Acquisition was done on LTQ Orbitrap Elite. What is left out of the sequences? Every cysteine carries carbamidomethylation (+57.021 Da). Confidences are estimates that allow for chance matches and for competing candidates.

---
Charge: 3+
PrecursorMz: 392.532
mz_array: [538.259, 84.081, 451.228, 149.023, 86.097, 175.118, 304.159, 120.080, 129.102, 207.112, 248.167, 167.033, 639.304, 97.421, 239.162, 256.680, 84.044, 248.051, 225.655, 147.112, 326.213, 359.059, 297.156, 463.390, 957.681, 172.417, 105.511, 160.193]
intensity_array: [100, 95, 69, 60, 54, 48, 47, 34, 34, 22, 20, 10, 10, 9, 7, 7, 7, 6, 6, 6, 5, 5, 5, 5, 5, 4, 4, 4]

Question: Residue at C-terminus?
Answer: R = arginine.

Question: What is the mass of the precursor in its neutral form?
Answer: Mass (neutral) 1174.574 Da, computed as (m/z − 1.00728) × 3.

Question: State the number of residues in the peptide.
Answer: A total of 9 residues.

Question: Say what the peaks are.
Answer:
| m/z | ion |
|---|---|
| 84.044 | E-H2O immonium |
| 84.081 | K-NH3 immonium |
| 86.097 | L/I immonium |
| 120.080 | F immonium |
| 129.102 | b2^2+ |
| 175.118 | y1 |
| 304.159 | y2 |
| 326.213 | b3-H3PO4 |
| 451.228 | y3 |
| 538.259 | y4 |
| 639.304 | y5 |

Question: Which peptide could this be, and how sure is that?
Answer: KKS(+79.97)LTSFER
Chance of being right: 0.95